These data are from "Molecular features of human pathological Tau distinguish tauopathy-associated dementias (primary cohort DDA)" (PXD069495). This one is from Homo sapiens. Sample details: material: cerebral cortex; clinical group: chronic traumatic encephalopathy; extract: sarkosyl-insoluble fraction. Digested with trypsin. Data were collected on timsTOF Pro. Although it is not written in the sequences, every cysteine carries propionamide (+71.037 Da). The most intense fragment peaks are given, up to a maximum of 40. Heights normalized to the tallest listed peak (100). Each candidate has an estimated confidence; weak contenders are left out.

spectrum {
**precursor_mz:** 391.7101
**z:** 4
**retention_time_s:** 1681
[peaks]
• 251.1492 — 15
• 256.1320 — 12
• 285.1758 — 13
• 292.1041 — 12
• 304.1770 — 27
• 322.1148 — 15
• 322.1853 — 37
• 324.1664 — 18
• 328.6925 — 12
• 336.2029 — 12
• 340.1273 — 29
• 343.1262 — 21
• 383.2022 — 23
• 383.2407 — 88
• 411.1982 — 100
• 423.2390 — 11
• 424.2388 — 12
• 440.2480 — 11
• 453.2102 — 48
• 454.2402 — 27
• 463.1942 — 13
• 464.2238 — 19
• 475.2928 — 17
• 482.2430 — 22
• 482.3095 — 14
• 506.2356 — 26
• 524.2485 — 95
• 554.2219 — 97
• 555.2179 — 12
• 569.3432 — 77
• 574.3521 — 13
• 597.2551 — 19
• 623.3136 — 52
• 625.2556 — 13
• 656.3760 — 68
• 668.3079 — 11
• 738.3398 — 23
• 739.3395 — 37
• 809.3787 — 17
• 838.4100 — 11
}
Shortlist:
1) VAIHSDVDASSVHVK (90%)
Modified residues: none
Monoisotopic mass: 1562.8053 Da
Matched intensity: 47%
Bonds covered: 5 of 14
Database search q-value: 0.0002
Source protein: Propionyl-CoA carboxylase alpha chain, mitochondrial (PCCA, P05165)
Position in protein: 90-104
Observed mass: 1562.811 Da
Peptide ends: one end was not made by the enzyme
Identified fragments:
- y(3), 383.2407
- y(4), 482.3095
- y(5), 569.3432
- y(5)++, 285.1758
- y(6), 656.3760
- y(6)++, 328.6925
- b(6), 623.3136
- int HSD-H2O, 322.1148
- int SVH, 324.1664
- int VHV, 336.2029
- int HSD, 340.1273
- int SSVH, 411.1982
- int SVHV, 423.2390
- int IHSD, 453.2102